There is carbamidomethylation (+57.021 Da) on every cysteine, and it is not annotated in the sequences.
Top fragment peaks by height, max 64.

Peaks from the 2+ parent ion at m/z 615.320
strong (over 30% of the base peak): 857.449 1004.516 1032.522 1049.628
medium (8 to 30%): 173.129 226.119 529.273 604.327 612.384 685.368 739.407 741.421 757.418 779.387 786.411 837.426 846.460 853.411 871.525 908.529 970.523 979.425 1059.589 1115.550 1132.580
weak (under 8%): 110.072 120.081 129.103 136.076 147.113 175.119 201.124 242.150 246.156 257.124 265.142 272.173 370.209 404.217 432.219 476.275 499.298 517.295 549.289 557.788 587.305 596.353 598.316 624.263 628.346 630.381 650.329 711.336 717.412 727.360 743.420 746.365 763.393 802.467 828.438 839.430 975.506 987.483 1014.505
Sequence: PQFATGENLPR, 99%
Chemical formula: C54H84N16O17 | Monoisotopic mass: 1228.6200 Da | Intensity explained: 41% | Bond coverage: 9 of 10 | Taxon: Homo sapiens | Neutral mass: 1228.625 Da
Annotation: imm F = 120.081, y1 = 175.119, b2 = 226.119, y2 = 272.173, y4 = 499.298, y10-H2O++ = 557.788, y5 = 628.346, y6 = 685.368, y7 = 786.411, y8-H2O = 839.430, y8 = 857.449, y9-NH3 = 987.483, y9 = 1004.516, y10-NH3 = 1115.550, y10 = 1132.580

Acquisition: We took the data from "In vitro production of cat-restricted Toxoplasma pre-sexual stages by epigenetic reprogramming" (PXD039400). Organisms in this study: Homo sapiens and Toxoplasma gondii RH. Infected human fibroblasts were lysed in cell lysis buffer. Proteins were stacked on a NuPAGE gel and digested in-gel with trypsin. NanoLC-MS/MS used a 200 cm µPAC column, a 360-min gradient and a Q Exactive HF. Experimental condition: strain: RH AP2XII-1 mAID / AP2XI-2 mAID; material: infected human foreskin fibroblast cells; genotype: AP2XII-1 and AP2XI-2 conditional double knockdown (auxin-inducible degron); treatment: indole-3-acetic acid (AP2 depletion); time: 48 h; medium: DMEM with 10% fetal bovine serum. Peptides were generated by digestion with trypsin. Instrument of acquisition: Q Exactive HF.